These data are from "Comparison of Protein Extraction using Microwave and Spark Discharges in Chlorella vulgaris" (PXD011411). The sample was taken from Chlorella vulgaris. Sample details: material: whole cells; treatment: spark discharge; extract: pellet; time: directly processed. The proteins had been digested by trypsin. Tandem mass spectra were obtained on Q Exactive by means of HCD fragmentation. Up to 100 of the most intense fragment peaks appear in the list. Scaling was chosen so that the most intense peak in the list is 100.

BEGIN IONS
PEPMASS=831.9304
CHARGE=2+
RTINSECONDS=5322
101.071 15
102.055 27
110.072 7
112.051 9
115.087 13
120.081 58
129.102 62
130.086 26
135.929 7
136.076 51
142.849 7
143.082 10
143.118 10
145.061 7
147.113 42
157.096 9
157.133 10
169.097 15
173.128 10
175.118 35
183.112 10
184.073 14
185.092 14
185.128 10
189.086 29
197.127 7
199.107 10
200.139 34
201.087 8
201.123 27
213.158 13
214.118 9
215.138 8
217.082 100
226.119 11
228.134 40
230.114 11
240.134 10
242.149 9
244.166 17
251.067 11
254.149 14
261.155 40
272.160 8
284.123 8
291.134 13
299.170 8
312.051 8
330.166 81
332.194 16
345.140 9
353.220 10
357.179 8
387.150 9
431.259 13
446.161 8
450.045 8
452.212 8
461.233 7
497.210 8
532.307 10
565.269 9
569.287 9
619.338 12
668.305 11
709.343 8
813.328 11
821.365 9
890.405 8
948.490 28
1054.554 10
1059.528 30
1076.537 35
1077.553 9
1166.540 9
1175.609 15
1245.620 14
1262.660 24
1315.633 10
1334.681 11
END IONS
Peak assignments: b2+ at 217.082 | b3+ at 330.166 | y1-H2O+ at 129.102 | y1+ at 147.113 | y2+ at 261.155 | y10+ at 1076.537 | y10-NH3+ at 1059.528 | a2+ at 189.086 | y9+ at 948.490 | E immonium at 102.055 | y1-NH3+ at 130.086 | y12+ at 1262.660 | y3+ at 332.194 | y11+ at 1175.609 | Q immonium at 101.071 | y12-NH3+ at 1245.620 | int LAS-H2O at 254.149 | y4+ at 431.259 | y6+ at 619.338 | y5+ at 532.307 | b6-H2O+ at 569.287 | int QSE at 345.140 | int LAS at 272.160
Possible identities:
  SELASVQSELSTVANK (near certain)
Modifications: none
Formula: C69H119N19O28
Calculated monoisotopic mass: 1661.8472 Da
Mass error: -0.6 ppm
Intensity explained: 47%
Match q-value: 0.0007
Source protein: Uncharacterized protein (D9Q98_007306, A0A9D4TKZ3)
Organism: Chlorella vulgaris
Order taken from the database: S1-E2, S8-L10